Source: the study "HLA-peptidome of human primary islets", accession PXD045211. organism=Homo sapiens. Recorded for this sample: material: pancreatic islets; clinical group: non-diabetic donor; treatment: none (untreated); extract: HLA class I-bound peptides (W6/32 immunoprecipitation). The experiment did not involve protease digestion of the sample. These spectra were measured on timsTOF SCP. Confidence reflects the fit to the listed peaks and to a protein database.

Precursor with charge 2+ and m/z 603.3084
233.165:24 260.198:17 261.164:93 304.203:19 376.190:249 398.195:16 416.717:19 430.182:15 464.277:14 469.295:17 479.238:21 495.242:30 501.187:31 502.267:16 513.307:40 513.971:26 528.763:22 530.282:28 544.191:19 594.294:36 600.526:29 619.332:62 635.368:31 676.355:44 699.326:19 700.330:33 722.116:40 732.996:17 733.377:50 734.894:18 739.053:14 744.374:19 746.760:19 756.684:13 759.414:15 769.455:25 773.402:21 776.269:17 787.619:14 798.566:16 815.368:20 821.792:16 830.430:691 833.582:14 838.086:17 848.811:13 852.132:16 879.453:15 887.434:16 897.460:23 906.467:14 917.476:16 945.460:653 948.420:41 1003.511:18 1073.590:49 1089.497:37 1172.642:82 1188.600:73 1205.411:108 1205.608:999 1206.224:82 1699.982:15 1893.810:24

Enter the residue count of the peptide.
11 residues.

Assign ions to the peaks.
233.165 -> a_2; 260.198 -> y_2; 261.164 -> b_2; 376.190 -> b_3; 528.763 -> b_10-H2O 2+; 594.294 -> p-H2O 2+; 619.332 -> y_5; 676.355 -> y_6; 733.377 -> y_7; 815.368 -> b_8; 830.430 -> y_8; 945.460 -> y_9; 1205.608 -> p

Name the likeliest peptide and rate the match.
FLDPGGPMMKL
Assignment confidence: near certain
Close rivals: nothing close

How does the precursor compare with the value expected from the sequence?
The mass error is +3.2 ppm, as the calculated m/z is 603.3065.